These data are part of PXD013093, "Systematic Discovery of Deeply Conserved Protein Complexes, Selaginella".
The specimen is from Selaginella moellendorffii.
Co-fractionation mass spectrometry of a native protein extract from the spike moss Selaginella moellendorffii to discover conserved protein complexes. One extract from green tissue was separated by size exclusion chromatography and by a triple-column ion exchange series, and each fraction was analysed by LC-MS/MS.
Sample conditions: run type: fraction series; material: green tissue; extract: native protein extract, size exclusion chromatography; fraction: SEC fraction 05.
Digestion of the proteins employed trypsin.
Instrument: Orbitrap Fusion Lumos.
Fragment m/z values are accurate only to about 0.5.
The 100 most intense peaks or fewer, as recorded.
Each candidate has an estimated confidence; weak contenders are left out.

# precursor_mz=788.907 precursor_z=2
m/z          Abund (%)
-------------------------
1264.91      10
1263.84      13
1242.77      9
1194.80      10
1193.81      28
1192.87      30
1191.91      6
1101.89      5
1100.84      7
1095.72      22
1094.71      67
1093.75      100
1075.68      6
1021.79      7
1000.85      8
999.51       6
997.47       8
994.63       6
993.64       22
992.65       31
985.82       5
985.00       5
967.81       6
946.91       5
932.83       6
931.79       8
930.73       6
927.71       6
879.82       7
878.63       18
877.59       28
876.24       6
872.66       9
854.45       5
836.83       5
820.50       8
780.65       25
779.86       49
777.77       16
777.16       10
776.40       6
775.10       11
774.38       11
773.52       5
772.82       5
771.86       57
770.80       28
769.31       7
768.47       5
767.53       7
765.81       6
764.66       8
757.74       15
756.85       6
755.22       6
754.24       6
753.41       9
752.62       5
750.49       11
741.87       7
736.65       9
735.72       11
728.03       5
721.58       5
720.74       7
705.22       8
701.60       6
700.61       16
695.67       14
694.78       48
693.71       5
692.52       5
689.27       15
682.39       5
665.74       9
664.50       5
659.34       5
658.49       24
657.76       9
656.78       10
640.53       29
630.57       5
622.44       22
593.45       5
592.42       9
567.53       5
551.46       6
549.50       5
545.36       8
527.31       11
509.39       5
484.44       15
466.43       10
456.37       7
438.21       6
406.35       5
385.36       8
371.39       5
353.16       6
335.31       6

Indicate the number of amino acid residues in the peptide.
Peptide length = 16 residues.

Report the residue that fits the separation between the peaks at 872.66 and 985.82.
The gap is 113.16, which matches leucine or isoleucine (L/I), residue mass 113.08.

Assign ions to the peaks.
[(335.31, "y3+"), (406.35, "y4+"), (592.42, "y6+"), (820.50, "y8+"), (877.59, "y9+"), (992.65, "y10+"), (1093.75, "y11+"), (1192.87, "y12+"), (1263.84, "y13+"), (689.27, "y14++"), (385.36, "b4+"), (484.44, "b5+"), (700.61, "b7+"), (757.74, "b8+"), (872.66, "b9+"), (985.82, "b10+"), (1100.84, "b11+"), (1242.77, "b13+"), (1075.68, "y11-H2O+"), (466.43, "b5-H2O+"), (567.53, "b6-H2O+"), (967.81, "b10-H2O+"), (779.86, "p-H2O++"), (593.45, "y6+ isotope"), (701.60, "b7+ isotope"), (878.63, "y9+ isotope"), (993.64, "y10+ isotope"), (1094.71, "y11+ isotope"), (1101.89, "b11+ isotope"), (1193.81, "y12+ isotope"), (1264.91, "y13+ isotope")]

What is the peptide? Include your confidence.
LSLAVTDGDLDAATSK (confidence 0.99)

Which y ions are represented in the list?
y3, y4, y6, y8, y9, y10, y11, y12, y13 and y14.